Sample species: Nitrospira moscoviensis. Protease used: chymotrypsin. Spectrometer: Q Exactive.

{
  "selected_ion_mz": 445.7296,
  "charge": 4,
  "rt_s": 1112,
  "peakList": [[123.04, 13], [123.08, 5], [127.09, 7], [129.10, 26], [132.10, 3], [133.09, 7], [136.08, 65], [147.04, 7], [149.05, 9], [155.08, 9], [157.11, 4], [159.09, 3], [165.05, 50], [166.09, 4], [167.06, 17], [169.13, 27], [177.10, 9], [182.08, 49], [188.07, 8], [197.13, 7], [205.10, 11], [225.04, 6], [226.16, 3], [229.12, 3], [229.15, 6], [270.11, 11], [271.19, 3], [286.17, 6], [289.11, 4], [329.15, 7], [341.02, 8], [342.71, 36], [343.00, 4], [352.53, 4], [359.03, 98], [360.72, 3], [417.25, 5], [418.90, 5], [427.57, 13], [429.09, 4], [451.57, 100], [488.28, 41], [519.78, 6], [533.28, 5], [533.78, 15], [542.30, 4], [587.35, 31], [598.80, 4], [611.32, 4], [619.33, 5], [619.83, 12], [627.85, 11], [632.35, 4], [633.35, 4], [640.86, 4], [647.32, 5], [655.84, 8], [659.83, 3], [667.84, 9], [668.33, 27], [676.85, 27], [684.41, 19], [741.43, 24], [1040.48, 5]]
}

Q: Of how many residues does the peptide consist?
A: Its length is 15 residues.

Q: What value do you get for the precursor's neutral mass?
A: The m/z less the proton mass (1.00728), all multiplied by 4, is 1778.889 Da.

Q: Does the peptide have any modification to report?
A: No, nothing to report.

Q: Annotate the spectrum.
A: 136.08: imm(Y); 157.11: b2++; 182.08: y1+; 270.11: int. PGD; 329.15: y2+; 360.72: b6++; 451.57: b12+++; 533.78: b9-NH3++; 542.30: b9++; 619.33: b11++; 667.84: b12-H2O++; 668.33: b12-NH3++; 676.85: b12++

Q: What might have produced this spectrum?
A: RRPPGREAYPGDVFY
Estimated confidence: 99%
Not ruled out: none found

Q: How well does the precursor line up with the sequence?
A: The calculated value is m/z 445.7286, and the resulting error is +2.3 ppm.

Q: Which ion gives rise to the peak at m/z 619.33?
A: It is b11++ at m/z 619.33: the first 11 residues (RRPPGREAYPG), charge 2+.